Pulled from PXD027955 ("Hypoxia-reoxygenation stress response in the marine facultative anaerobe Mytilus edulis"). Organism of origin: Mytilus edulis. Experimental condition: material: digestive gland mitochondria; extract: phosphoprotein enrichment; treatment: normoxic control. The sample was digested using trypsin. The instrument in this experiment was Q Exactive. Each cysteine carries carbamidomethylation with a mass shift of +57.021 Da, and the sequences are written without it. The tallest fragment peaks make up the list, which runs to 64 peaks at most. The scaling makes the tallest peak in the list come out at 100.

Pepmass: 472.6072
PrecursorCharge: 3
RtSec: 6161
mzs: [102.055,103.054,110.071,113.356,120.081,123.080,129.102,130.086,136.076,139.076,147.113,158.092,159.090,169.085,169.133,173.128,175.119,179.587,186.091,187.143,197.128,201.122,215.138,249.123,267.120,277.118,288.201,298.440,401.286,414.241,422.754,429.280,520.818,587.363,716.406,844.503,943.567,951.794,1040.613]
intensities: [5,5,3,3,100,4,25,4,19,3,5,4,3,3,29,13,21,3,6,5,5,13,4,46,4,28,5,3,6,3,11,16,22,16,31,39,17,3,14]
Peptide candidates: {"FEVPVKEWIIR": 0.99}
Mods: none; Formula: C69H106N16O16; Monoisotopic mass: 1414.7973 Da; Matched intensity: 74%; Bond coverage: 9 of 10; From protein: Constitutive coactivator of PPAR-gamma-like protein 1,Constitutive coactivator of PPAR-gamma-like protein 2 (MEDL_65602, A0A8S3VKE3); Residues whose order the peaks leave open: F1-E2
Peak annotations:
175.12: y1
288.20: y2
401.29: y3
587.36: y4
716.41: y5
844.50: y6
422.75: y6++
943.57: y7
1040.61: y8
520.82: y8++
277.12: b2
158.09: y1-NH3
414.24: y6-NH3++
249.12: a2
169.13: int(VP-CO)
197.13: int(VP)
102.06: immonium E
120.08: immonium F
159.09: immonium W